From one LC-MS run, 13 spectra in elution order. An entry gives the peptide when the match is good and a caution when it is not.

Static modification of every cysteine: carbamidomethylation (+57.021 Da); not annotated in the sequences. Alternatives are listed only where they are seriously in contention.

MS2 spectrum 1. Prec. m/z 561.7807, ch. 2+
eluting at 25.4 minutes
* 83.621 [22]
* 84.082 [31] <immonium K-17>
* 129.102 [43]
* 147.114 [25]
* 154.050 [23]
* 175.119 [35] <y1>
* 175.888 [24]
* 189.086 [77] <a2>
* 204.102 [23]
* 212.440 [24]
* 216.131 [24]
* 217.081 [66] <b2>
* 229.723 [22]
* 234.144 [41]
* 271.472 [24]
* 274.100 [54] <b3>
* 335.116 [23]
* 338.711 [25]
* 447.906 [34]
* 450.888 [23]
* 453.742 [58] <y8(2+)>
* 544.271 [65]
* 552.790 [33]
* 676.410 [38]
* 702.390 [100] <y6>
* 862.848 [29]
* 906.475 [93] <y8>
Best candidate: SEGFGNEVKR
Probability: 90%
Chemical formula: C47H75N15O17
Source protein: Glutamyl-tRNA(Gln) amidotransferase subunit A (gatA, A0ABM5LTF3)
Measured neutral mass: 1121.547 Da

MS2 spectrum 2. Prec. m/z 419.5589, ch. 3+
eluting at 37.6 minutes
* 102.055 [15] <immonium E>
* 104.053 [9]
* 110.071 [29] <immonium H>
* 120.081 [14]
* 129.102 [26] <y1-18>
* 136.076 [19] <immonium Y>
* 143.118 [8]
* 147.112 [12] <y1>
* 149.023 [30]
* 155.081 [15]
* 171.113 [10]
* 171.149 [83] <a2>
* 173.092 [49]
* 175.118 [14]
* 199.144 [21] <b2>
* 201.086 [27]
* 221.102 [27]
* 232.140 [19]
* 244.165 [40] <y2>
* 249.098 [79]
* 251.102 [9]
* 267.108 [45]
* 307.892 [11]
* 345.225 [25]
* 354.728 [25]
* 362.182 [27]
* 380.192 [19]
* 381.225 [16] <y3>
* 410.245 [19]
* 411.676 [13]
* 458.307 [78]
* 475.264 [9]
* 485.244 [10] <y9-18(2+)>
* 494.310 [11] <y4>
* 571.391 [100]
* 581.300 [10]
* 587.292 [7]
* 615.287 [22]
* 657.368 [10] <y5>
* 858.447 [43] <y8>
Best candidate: VVAEGGSYLHPK
Probability: 99%
Chemical formula: C57H89N15O17
Source protein: Two-component response regulator (BATR1942_15640, A0ABM5M1N6)
Measured neutral mass: 1255.655 Da

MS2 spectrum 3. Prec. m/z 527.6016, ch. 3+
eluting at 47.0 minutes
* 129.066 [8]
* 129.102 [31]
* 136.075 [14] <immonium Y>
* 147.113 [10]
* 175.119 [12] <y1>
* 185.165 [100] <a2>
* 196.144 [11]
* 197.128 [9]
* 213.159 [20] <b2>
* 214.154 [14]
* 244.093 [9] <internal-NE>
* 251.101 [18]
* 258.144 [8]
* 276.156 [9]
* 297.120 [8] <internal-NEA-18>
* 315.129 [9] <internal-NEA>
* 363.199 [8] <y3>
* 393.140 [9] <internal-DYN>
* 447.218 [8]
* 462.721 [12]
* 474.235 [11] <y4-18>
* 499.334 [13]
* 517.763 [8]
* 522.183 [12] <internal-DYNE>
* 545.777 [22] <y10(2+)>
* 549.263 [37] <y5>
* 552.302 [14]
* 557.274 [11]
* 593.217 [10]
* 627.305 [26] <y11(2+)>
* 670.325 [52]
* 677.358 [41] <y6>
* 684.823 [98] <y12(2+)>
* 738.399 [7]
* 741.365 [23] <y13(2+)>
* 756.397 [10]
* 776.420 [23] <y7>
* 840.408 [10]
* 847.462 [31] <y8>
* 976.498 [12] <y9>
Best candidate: VIDYNEAVKGESTR
Probability: 99%
Chemical formula: C67H109N19O25
Source protein: acetate--CoA ligase (BATR1942_12650, A0ABM5M020)
Measured neutral mass: 1579.783 Da

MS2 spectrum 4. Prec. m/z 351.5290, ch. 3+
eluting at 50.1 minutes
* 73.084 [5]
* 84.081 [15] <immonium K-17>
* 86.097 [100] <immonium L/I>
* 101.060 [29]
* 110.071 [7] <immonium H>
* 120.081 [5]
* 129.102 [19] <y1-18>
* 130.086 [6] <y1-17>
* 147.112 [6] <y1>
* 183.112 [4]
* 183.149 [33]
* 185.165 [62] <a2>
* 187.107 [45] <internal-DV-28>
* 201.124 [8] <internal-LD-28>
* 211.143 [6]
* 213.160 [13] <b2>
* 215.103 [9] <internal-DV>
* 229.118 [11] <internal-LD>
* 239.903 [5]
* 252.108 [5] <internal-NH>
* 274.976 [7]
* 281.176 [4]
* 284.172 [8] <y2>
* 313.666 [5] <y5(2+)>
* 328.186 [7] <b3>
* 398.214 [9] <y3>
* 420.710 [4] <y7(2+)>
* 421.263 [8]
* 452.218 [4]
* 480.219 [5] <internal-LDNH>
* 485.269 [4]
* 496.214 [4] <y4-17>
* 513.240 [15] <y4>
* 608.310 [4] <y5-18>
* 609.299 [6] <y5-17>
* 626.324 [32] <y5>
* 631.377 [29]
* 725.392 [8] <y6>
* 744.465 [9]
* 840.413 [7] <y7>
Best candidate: VLDVLDNHK
Probability: 99%
Chemical formula: C46H77N13O15
Source protein: General stress protein (BATR1942_20825, A0ABM5M4J8)
Measured neutral mass: 1051.565 Da

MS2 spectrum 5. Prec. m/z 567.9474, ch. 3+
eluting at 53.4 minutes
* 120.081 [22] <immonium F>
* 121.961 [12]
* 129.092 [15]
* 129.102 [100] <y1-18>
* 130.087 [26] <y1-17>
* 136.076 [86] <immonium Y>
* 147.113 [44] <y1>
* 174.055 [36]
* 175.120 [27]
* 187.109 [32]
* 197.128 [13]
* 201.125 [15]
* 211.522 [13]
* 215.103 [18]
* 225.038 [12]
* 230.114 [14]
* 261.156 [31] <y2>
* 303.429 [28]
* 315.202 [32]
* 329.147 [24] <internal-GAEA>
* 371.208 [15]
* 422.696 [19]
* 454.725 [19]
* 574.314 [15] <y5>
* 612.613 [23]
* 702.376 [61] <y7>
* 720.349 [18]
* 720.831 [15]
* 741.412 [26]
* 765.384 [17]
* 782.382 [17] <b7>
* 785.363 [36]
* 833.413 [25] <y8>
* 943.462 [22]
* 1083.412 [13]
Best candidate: YGSKFQASMGAEAINK
Probability: 90%
Chemical formula: C74H116N20O24S
Source protein: DNA-directed RNA polymerase subunit beta' (rpoC, A0ABM5M3F4)
Measured neutral mass: 1700.820 Da

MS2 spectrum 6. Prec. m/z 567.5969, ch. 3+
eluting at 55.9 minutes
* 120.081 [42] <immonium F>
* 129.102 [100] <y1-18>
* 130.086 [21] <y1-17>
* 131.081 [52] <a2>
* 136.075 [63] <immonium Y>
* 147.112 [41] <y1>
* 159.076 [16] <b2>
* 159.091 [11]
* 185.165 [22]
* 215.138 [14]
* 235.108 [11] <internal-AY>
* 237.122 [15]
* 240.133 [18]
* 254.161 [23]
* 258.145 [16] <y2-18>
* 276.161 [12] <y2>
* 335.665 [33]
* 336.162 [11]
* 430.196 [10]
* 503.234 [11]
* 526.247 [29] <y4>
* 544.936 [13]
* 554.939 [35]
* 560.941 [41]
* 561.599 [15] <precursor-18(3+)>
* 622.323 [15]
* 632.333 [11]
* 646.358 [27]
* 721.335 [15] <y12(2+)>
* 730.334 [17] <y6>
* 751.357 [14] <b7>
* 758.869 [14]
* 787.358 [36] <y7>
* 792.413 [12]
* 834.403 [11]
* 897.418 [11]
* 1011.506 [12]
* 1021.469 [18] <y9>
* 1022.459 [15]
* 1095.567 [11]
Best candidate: SATYKEAYGGFSYEK
Probability: 99%
Chemical formula: C78H109N17O26
Source protein: YdeO (BATR1942_00235, A0ABN3Z8S4)
Measured neutral mass: 1699.769 Da

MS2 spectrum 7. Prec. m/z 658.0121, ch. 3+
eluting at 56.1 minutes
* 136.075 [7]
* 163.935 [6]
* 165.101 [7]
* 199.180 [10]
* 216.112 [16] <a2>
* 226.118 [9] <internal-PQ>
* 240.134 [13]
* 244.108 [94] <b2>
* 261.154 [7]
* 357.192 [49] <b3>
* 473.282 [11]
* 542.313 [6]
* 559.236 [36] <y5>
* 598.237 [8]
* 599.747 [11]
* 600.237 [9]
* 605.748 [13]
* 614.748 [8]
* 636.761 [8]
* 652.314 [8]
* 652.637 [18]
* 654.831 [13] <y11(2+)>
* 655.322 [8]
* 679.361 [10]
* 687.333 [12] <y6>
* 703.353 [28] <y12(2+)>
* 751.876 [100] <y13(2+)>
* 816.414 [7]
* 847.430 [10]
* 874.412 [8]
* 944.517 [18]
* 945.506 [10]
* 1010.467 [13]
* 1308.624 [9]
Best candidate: GWLIPPPLHHHKPQEGE
Probability: 90%
Chemical formula: C92H134N26O23
Source protein: DUF3231 family protein (BATR1942_00400, A0ABN3Z5Q1)
Measured neutral mass: 1971.014 Da

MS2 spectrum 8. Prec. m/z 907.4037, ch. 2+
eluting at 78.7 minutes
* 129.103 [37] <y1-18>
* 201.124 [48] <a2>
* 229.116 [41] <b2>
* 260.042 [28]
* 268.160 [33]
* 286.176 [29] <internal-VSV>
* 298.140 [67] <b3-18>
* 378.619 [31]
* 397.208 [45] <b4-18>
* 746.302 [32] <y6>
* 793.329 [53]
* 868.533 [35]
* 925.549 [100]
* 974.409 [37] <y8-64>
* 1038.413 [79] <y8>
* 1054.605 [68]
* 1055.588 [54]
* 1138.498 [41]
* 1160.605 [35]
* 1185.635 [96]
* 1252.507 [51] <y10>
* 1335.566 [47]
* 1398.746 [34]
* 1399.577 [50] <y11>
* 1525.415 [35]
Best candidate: EVSVFDVYEGEHM[Oxidation]EK
Probability: 90%
Chemical formula: C79H116N18O29S
Source protein: Phenylalanine--tRNA ligase beta subunit (pheT, A0ABM5LZQ7)
Measured neutral mass: 1812.793 Da

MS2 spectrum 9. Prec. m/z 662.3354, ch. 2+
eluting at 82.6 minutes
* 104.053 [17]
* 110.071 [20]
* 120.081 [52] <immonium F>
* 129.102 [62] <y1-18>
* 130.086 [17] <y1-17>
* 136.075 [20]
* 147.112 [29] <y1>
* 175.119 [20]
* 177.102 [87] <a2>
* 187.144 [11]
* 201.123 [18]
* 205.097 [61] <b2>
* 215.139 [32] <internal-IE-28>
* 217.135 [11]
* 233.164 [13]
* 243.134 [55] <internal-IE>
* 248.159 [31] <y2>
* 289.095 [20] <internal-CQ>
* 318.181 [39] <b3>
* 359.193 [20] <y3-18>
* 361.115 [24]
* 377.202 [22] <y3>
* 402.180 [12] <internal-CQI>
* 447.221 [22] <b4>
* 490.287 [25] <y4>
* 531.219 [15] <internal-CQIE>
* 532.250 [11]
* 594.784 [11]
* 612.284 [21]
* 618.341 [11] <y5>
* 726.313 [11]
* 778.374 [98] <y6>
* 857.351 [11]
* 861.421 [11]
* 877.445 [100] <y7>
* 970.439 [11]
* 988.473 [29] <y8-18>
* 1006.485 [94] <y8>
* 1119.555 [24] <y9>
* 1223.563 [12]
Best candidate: GFIEVCQIETK
Probability: 99%
Chemical formula: C58H94N14O19S
Source protein: Nucleotidyltransferase-like domain-containing protein (BATR1942_01950, A0ABM5LU24)
Measured neutral mass: 1322.656 Da

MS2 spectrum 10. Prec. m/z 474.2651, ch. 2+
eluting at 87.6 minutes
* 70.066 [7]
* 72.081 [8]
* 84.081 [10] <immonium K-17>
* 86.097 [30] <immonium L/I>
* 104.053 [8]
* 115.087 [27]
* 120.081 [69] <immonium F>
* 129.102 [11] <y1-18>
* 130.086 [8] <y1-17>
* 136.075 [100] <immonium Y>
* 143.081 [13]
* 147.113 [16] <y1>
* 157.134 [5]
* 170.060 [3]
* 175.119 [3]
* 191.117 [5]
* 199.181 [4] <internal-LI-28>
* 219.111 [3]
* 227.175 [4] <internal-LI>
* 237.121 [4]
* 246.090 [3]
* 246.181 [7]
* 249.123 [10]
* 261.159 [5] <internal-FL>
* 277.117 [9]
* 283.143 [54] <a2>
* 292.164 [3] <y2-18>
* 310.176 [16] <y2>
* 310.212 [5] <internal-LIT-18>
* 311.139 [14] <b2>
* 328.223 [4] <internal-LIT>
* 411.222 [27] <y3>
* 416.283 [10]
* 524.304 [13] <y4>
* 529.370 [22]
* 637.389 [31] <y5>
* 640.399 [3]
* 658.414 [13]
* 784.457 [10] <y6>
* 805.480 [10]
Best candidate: YFLITYK
Probability: 99%
Chemical formula: C49H70N8O11
Source protein: Tyrosine--tRNA ligase (tyrS, A0ABM5LZV2)
Measured neutral mass: 946.516 Da
Further peaks fit a co-eluting peptide: AAFEIGLVK (2+, m/z 474.28): b2 143.081, y2 246.181, y4 416.283, y5 529.370, y6 658.414, y7 805.480

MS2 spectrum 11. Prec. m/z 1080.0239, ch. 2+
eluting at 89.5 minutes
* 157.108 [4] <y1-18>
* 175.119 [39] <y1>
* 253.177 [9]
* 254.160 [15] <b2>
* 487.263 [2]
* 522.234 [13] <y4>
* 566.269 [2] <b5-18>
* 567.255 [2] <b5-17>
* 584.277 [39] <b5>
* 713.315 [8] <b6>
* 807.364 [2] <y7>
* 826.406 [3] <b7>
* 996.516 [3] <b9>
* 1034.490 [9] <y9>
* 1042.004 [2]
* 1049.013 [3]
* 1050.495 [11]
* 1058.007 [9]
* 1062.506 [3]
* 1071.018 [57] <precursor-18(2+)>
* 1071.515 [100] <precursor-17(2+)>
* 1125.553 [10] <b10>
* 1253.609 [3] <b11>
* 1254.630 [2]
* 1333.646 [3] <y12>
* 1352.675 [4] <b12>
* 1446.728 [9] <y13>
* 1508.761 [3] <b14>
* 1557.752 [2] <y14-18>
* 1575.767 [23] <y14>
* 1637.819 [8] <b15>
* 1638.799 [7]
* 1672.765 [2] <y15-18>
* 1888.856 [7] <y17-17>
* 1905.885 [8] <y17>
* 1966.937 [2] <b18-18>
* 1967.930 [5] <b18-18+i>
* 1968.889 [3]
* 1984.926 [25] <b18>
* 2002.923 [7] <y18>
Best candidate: RPNTDELGLEQVGVEMTDR
Probability: 99%
Chemical formula: C88H147N27O34S
Source protein: Dihydrolipoyl dehydrogenase (BATR1942_05075, A0ABM5LVS4)
Measured neutral mass: 2158.033 Da

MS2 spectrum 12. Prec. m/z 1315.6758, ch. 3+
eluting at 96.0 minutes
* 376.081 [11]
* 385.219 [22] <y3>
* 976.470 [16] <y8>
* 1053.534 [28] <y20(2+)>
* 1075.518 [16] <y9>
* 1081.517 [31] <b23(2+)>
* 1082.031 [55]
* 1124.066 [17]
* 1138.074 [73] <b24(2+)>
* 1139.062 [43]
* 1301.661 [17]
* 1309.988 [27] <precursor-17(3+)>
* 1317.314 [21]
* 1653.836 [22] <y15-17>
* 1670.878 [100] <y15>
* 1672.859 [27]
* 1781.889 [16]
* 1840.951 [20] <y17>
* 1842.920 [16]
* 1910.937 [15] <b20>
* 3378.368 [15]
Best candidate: IGRPSELQTSGGGSDANVIAGHGIPTVNLAVGYEEIHTK
Probability: 60%
Runners-up: something else (40%)
Measured neutral mass: 3944.006 Da

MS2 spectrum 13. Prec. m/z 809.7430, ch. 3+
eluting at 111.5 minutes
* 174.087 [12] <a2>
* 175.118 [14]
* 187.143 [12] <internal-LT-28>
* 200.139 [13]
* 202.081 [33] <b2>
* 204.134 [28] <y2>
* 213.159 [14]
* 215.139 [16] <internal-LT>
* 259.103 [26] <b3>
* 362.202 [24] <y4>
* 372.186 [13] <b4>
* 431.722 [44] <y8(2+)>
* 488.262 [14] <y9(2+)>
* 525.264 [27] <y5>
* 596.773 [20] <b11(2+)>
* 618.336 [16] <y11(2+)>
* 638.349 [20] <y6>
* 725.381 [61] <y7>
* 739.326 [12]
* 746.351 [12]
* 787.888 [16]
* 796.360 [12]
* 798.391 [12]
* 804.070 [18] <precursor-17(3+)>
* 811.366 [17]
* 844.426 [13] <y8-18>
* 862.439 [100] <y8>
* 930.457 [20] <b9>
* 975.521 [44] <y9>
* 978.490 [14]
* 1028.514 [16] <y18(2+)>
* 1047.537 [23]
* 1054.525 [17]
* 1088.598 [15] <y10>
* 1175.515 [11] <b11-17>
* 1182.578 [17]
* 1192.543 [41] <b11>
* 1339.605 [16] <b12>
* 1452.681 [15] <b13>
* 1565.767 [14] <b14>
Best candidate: NSGLTKEEAFDFLIHSLYGTGK
Probability: 99%
Chemical formula: C110H167N27O35
Source protein: Pyrroline-5-carboxylate reductase (BATR1942_04140, A0ABN3ZAI9)
Measured neutral mass: 2426.207 Da

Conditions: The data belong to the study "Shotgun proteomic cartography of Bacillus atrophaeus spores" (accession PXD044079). This one is from Bacillus atrophaeus ATCC 9372. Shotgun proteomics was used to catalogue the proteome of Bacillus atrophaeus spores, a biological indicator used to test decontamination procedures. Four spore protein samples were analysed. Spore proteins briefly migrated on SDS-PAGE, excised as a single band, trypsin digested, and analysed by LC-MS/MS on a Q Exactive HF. Conditions of this sample: strain: ATCC 9372; material: spores; extract: SDS-PAGE single band, trypsin digest. The protein sample was treated with trypsin for digestion. Which instrument? Q Exactive HF.